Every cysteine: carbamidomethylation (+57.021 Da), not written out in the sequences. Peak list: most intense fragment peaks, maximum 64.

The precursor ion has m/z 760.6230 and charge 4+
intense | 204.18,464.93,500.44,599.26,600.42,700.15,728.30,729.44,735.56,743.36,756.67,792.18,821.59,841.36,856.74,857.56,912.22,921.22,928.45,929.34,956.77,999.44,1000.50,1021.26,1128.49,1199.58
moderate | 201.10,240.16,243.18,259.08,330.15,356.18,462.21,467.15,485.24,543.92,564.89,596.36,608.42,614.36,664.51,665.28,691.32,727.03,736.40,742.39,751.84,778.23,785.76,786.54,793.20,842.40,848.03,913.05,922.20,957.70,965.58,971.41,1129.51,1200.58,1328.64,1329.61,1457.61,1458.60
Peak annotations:
204.18 → y2
462.21 → y4
599.26 → y5
728.30 → y6
841.36 → y7
928.45 → y8
464.93 → y8++
999.44 → y9
500.44 → y9++
1128.49 → y10
564.89 → y10++
1328.64 → y12
1457.61 → y13
785.76 → y14++
821.59 → y15++
971.41 → y26+++
356.18 → b3
485.24 → b4
243.18 → b4++
742.39 → b6
543.92 → b9++
664.51 → b11++
700.15 → b12++
735.56 → b13++
792.18 → b14++
956.77 → b17++
1021.26 → b18++
240.16 → b2-NH3
596.36 → b5-NH3
614.36 → y17+++ or b16+++
856.74 → b15++ or y16++
921.22 → y17++ or b16++
1199.58 → y11 or b10
842.40 → y7 13C
929.34 → y8 13C
1000.50 → y9 13C
1129.51 → y10 13C
1329.61 → y12 13C
1458.60 → y13 13C
Putative peptide: KQVEQEKSELQAALEEAEASLEHEEGK
Chance of being right: 99%
Theoretical neutral mass: 3038.4680 Da
Precursor error: -1.7 ppm
Intensity explained: 70%
Bond coverage: 18 of 26

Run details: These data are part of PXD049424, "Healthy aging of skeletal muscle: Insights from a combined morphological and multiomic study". Sample organism: Homo sapiens. enzyme=trypsin. Instrument = Orbitrap Fusion Lumos; fragmentation = HCD. Low-resolution MS/MS; allow 0.5 m/z on fragment masses.